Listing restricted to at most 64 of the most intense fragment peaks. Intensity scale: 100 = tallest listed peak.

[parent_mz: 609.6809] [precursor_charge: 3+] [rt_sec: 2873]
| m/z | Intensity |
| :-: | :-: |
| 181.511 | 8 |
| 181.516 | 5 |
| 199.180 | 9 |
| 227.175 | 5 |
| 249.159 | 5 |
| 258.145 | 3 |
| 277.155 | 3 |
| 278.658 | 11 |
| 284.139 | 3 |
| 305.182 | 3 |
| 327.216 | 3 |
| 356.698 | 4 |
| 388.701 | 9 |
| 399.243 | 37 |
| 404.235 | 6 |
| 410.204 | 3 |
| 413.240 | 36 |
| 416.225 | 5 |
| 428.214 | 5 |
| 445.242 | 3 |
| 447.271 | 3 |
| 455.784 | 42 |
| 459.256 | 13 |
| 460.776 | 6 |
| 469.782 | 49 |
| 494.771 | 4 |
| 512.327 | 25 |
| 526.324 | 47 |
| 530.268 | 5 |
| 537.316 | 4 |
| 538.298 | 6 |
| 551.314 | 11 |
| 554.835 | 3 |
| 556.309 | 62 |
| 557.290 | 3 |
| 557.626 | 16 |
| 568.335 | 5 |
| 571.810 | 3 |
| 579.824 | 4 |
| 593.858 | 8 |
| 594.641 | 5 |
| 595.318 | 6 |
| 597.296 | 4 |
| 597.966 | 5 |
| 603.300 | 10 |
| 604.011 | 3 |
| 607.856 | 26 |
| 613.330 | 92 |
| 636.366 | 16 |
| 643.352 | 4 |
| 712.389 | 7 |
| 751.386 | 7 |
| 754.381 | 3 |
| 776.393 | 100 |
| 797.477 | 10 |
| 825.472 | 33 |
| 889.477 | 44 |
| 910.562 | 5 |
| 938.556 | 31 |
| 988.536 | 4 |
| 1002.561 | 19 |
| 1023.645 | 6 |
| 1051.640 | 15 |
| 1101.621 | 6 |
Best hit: RKPWSGILLYGPPGTGK, probability 99%
Modifications: none; Elemental formula: C86H135N23O21; Calculated mass: 1826.0203 Da; Mass error: +0.3 ppm; Share of listed intensity explained: 75%; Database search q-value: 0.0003; Protein: Uncharacterized protein (CHLRE_02g079300v5, A8IAJ1); Taxon: Chlamydomonas reinhardtii; Stretches of unproven order: R1-W4, S5-G6, P13-G14, T15-K17
Matched peaks: 199.180: internal-IL-28, 227.175: internal-IL, 249.159: internal-LY-28, 258.145: internal-SGI, 277.155: internal-LY, 278.658: y6^2, 284.139: internal-PW, 305.182: y3, 356.698: b6^2, 388.701: y8^2, 404.235: b7-18^2, 410.204: internal-PPGTG, 413.240: b7^2, 445.242: y9^2, 459.256: y5, 460.776: b8-18^2, 469.782: b8^2, 526.324: b9^2, 538.298: y6-18, 551.314: b4-17, 556.309: y6, 568.335: b4, 595.318: y7-18, 607.856: b10^2, 613.330: y7, 636.366: b11^2, 712.389: b6, 776.393: y8, 797.477: a7, 825.472: b7, 889.477: y9, 910.562: a8, 938.556: b8, 1002.561: y10, 1023.645: a9, 1051.640: b9

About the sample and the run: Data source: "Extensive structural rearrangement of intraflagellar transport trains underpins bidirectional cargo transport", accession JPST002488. The analysed material came from Chlamydomonas reinhardtii. Sample conditions: strain: CC-4422 (dhc1b-3, mt+); genotype: dhc1b-3 temperature-sensitive dynein-2 heavy chain mutant; material: cilia; treatment: 34 °C for 10 hours, in situ DSSO cross-linking; medium: Tris-acetate-phosphate (TAP); extract: DSSO cross-linked peptides, size exclusion chromatography fraction; fraction: SEC B12. Proteolysis was carried out with trypsin. Data acquired on Orbitrap Eclipse.